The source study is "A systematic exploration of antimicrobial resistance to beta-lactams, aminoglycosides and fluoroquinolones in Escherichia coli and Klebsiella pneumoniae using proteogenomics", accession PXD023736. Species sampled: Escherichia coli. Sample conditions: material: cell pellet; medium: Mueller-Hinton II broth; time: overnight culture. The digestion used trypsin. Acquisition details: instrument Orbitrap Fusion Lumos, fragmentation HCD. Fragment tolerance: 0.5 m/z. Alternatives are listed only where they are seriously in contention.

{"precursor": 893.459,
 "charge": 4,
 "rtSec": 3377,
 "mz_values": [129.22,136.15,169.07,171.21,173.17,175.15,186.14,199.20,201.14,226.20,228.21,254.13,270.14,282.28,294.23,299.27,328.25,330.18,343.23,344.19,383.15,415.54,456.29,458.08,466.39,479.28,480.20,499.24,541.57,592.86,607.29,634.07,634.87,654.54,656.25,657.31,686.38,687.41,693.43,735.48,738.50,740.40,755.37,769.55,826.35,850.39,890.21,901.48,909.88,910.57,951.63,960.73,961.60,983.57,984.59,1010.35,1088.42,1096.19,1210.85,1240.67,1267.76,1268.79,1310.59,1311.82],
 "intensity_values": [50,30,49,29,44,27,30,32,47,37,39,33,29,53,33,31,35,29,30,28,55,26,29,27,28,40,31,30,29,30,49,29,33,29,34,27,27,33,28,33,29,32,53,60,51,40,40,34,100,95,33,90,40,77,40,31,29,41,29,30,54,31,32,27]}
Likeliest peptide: DKPEDAVLDVQGIATVTPAIVQAC[Carbamidomethyl]TQDKQANFK [0.99]
PTMs: carbamidomethylation on C24 | Molecular formula: C154H252N42O53S | Bond coverage: 17 of 32 | Source protein: Acid stress chaperone HdeA (hdeA, P0AET0) | Protein's organism: Escherichia coli | Observed mass: 3569.807 Da | Order not shown by the fragments: D1-P3, E4-A6, L8-D9, V10-Q11, A14-T15, P18-I20, V21-Q22, A23-Q26, A30-N31, F32-K33
Fragment annotation: 294.23 y2 +FK; 479.28 y4 +AN; 607.29 y5 +Q; 735.48 y6 +K; 850.39 y7 +D; 1310.59 y11; 769.55 y13^2 +VQ; 909.88 y16^2 +PAI; 960.73 y17^2 +T; 1010.35 y18^2 +V; 1096.19 y20^2 +AT; 171.21 b3^2 +DKP; 656.25 b6 +EDA; 755.37 b7 +V; 983.57 b9 +LD; 1210.85 b11 +VQ; 1267.76 b12 +G; 738.50 b7-NH3; 984.59 b9 isotope; 1268.79 b12 isotope